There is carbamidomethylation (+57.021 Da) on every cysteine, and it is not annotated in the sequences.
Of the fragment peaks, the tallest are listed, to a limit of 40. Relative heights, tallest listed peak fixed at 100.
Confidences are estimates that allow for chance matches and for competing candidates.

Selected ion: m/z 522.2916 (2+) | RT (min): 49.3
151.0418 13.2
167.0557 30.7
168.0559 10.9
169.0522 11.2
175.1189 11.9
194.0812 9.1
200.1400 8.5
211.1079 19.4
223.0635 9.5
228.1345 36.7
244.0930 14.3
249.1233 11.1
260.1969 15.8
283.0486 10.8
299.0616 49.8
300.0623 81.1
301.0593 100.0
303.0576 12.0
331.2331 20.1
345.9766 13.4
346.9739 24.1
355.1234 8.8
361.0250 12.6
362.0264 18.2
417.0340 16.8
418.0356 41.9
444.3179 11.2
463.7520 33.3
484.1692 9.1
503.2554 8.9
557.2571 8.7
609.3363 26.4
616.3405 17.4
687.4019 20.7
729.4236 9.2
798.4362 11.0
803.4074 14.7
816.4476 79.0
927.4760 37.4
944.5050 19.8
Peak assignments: a2 200.1400, b2-NH3 211.1079, b2 228.1345, y2 260.1969, y3 331.2331, y4 444.3179, y8-H2O²⁺ 463.7520, y6 687.4019, y7-H2O 798.4362, y7 816.4476, y8-NH3 927.4760, y8 944.5050
Sequence: VQENELALK, 0.99
Modifications: none
Chemical formula: C45H78N12O16
Mass error: +2.7 ppm
Share of listed intensity explained: 34%
Cleavages seen: 6 of 8
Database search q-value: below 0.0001
From protein: Outer membrane protein assembly factor BamA (omp, O67326)
Residues whose order the peaks leave open: N4-E5, L8-K9

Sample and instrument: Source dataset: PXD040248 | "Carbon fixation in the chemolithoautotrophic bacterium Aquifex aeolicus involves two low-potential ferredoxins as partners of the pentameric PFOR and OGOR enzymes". Sample species: Aquifex aeolicus. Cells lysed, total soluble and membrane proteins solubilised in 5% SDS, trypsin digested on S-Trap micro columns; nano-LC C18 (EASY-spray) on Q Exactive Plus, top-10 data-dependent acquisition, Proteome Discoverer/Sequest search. Experimental condition: strain: VF5; material: cells; medium: SME mineral medium with thiosulfate under H2/CO2; time: late exponential phase; extract: total protein extract (5% SDS), S-Trap digestion. Protease: trypsin. The peptide ions were fragmented by HCD.